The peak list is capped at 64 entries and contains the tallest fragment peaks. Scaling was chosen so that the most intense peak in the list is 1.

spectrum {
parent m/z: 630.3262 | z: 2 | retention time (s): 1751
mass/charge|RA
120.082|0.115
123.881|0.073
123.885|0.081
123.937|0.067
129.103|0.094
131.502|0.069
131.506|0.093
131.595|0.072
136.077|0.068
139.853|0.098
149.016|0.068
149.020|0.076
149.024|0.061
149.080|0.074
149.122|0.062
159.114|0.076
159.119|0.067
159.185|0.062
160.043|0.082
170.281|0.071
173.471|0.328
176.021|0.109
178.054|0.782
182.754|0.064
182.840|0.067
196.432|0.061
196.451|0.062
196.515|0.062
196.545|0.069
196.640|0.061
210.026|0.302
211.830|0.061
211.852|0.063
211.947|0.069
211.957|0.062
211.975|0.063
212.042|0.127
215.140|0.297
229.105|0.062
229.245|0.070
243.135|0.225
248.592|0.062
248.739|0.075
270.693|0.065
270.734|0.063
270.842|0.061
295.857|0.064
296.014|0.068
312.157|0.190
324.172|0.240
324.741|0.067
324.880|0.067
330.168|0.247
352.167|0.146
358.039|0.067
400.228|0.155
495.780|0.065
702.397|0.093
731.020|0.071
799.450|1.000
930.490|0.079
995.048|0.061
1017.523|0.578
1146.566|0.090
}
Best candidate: LESMPWEVLR
Chance of being right: 0.99
Not ruled out: -
Modified residues: none | Elemental formula: C57H90N14O16S | Mass error: -0.1 ppm | Cleavages seen: 5 of 9 | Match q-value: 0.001 | Protein: Peptide chain release factor 3 (pfrC, Q1Q7N1) | Location: 480-489 | Observed mass: 1258.638 Da | Residues whose order the peaks leave open: W6-R10
What each peak is: 215.140 [a2], 243.135 [b2], 312.157 [b3-H2O], 330.168 [b3], 400.228 [y6^2+], 702.397 [y5], 799.450 [y6], 930.490 [y7], 1017.523 [y8], 1146.566 [y9]

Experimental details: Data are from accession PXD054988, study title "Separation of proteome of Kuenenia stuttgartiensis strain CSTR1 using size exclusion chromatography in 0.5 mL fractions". Species sampled: Candidatus Kuenenia stuttgartensis. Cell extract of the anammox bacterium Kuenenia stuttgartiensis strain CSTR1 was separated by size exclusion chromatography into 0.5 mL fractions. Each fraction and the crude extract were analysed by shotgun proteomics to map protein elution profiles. The sample: run type: fraction series; strain: CSTR1; material: cell extract; extract: size exclusion fraction F17 (0.5 mL); fraction: F17. Digest: trypsin. The instrument in this experiment was Orbitrap Fusion; ions were fragmented by HCD.